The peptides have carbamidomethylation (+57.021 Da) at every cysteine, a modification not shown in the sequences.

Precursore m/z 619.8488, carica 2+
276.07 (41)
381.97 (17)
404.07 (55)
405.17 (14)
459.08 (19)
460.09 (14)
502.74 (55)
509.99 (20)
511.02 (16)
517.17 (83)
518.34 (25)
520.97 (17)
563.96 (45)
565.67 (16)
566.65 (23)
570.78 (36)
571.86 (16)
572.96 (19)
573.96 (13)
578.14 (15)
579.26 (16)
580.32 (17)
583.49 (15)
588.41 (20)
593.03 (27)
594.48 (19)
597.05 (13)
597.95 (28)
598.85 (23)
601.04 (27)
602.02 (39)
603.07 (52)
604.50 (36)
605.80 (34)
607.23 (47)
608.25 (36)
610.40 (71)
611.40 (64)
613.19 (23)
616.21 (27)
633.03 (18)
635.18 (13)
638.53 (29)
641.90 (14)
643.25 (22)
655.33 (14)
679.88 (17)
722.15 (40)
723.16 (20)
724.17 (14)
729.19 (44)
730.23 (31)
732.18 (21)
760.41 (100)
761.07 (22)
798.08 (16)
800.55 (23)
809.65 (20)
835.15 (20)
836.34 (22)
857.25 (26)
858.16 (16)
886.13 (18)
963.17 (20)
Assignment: YAFQIVLQTR
How sure: 99%
Matched intensity: 32%
What each peak is:
517.17,y4
610.40,parent-H2O^2+
404.07,y3
502.74,y8^2+
729.19,y6
276.07,y2
722.15,b6
616.21,y5
857.25,y7
518.34,y4 iso1
723.16,b6 iso1
835.15,b7
509.99,b4
381.97,b3
858.16,y7 iso1
405.17,y3 iso1

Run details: Digestion enzyme: trypsin. MS2 fragmentation method: CID. Fragments were measured at unit resolution, so match them within 0.5 m/z.